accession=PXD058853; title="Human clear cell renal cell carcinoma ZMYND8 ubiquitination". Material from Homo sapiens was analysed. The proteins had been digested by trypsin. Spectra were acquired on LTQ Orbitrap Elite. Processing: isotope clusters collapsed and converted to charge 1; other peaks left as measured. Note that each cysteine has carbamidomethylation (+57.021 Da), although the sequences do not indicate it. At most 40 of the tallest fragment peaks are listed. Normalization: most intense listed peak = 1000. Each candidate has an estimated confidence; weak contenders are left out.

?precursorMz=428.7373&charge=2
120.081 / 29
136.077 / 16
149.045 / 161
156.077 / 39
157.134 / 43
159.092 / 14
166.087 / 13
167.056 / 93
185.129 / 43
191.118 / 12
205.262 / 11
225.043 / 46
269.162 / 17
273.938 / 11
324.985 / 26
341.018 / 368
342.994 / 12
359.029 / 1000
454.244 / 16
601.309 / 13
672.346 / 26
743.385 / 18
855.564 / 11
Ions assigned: 157.134 a2+, 185.129 b2+, 156.077 y1+, 120.081 imm(F), 672.346 y6+, 743.385 y7+, 269.162 y2+, 454.244 y4+, 601.309 y5+
Proposed peptide: LAAFGQLH
Match confidence: highly likely
Mods: none
Monoisotopic mass: 855.4603 Da
Matched intensity: 12%
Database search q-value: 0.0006
Protein match: Interleukin enhancer-binding factor 3 (ILF3, Q12906)
Taxon: Homo sapiens